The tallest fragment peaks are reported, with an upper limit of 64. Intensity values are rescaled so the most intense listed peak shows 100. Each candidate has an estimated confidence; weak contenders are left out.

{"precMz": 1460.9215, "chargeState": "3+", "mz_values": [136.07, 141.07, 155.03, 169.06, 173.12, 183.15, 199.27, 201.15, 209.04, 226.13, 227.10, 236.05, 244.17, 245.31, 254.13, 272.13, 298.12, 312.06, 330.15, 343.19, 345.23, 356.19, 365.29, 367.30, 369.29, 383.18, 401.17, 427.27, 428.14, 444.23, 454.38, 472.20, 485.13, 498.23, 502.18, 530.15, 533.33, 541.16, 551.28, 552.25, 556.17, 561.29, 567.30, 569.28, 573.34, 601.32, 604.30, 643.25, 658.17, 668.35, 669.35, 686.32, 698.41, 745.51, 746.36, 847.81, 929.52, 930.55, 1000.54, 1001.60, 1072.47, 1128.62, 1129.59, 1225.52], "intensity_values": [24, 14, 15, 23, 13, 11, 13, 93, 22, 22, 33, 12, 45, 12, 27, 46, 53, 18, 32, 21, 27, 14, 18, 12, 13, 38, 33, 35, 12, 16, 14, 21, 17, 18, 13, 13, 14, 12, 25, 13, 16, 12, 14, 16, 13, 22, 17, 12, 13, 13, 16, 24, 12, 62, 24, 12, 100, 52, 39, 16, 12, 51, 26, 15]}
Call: unknown
Neutral mass: 4379.743 Da

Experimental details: Organism(s): Mus musculus. Instrument: Orbitrap Fusion Lumos. Fragments were measured at unit resolution, so match them within 0.5 m/z.